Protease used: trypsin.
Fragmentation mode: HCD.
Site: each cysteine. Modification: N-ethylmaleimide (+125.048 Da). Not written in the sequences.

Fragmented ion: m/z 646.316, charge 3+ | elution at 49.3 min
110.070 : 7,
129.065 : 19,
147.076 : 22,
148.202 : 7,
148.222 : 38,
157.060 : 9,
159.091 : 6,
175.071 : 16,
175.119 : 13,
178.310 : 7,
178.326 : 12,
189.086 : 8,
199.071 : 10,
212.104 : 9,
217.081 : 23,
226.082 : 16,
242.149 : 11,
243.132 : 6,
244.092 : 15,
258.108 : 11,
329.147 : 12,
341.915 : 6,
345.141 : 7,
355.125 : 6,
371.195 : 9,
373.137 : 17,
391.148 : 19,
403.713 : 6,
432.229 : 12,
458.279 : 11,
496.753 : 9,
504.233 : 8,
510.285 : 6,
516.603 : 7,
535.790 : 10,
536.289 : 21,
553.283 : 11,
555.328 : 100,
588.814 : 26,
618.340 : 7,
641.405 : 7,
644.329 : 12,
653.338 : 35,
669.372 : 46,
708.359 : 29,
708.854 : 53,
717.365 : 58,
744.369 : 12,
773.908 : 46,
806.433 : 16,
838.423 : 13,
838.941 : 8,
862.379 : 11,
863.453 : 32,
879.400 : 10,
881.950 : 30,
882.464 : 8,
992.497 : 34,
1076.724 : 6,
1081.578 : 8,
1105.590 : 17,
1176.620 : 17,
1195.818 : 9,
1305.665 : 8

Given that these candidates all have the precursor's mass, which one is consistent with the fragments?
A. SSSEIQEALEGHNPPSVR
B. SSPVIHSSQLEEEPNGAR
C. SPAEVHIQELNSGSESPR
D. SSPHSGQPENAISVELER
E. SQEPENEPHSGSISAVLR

SSSEIQEALEGHNPPSVR (A). The counts of b and y ions that match are 21 for A, 5 for B, 3 for C, 3 for D and 2 for E.

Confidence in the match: 99%
Assignments: 175.119 is y1, 458.279 is y4, 555.328 is y5, 669.372 is y6, 806.433 is y7, 863.453 is y8, 432.229 is y8^2, 992.497 is y9, 496.753 is y9^2, 1105.590 is y10, 1176.620 is y11, 588.814 is y11^2, 1305.665 is y12, 653.338 is y12^2, 717.365 is y13^2, 773.908 is y14^2, 838.423 is y15^2, 881.950 is y16^2, 175.071 is b2, 391.148 is b4, 504.233 is b5, 644.329 is y12-18^2, 708.359 is y13-18^2, 708.854 is y13-17^2, 157.060 is b2-18, 244.092 is b3-18, 373.137 is b4-18, 147.076 is a2, 212.104 is internal NP, 258.108 is internal QE, 329.147 is internal QEA, 371.195 is internal EIQ, 110.070 is imm. H